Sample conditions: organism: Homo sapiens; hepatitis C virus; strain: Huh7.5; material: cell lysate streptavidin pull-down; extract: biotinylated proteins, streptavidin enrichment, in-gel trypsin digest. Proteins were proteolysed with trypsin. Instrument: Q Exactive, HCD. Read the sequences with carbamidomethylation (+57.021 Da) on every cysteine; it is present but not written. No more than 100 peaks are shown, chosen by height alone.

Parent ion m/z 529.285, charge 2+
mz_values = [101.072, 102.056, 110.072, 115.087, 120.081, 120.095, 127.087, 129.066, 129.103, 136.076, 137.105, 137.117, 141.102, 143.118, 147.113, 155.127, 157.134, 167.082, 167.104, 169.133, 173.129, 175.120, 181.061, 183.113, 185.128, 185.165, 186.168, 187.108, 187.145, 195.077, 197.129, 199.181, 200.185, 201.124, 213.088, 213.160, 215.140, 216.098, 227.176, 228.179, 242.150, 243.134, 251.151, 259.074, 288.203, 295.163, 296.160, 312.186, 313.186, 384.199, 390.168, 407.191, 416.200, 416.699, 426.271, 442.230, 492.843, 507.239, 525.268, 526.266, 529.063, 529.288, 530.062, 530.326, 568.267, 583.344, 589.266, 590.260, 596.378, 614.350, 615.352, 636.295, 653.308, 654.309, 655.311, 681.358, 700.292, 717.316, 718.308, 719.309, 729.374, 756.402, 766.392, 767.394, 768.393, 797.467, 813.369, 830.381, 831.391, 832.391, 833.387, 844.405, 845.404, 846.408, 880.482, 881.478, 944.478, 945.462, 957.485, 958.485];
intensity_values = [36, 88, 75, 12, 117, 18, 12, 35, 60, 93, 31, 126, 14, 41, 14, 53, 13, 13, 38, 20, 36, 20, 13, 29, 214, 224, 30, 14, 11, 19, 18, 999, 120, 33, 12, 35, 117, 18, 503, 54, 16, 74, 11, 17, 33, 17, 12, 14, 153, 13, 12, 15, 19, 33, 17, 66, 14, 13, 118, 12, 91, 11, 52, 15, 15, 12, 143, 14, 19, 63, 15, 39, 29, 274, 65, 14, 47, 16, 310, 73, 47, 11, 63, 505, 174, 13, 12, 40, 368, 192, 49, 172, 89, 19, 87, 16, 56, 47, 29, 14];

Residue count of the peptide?
8 residues in total.

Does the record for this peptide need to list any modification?
Yes, this peptide has oxidation on M5 and a heavy SILAC label on R8.

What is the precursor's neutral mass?
Neutral mass = 2 × (m/z − 1.00728) = 1056.555 Da.

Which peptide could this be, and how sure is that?
LLIEM(ox)EQR(+10) - firm

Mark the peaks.
Q immonium at 101.072, E immonium at 102.056, y1 at 185.128, a2 at 199.181, a2 M+1 at 200.185, internal-IE-CO at 215.140, b2 at 227.176, b2 M+1 at 228.179, internal-IE at 243.134, y2-NH3 at 296.160, y2 at 313.186, y6-CH4SO²⁺ at 384.199, internal-IEM(ox) at 390.168, y6-H2O²⁺ at 407.191, y6²⁺ at 416.200, y3 at 442.230, y4-CH4SO at 525.268, y4-CH4SO M+1 at 526.266, precursor²⁺ at 529.288, y4 at 589.266, y5-CH4SO at 654.309, y5-CH4SO M+1 at 655.311, y5-H2O at 700.292, y5 at 718.308, y5 M+1 at 719.309, y6-CH4SO at 767.394, y6-CH4SO M+1 at 768.393, y6 at 831.391, y6 M+1 at 832.391, y7-CH4SO at 880.482, y7-CH4SO M+1 at 881.478, y7 at 944.478

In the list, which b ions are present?
b2.

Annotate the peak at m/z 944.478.
That's y7 at m/z 944.478, in other words the last 7 residues (LIEMEQR), charge 1+.

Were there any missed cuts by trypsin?
It has none.

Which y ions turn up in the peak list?
y1, y2, y3, y4, y5, y6 and y7.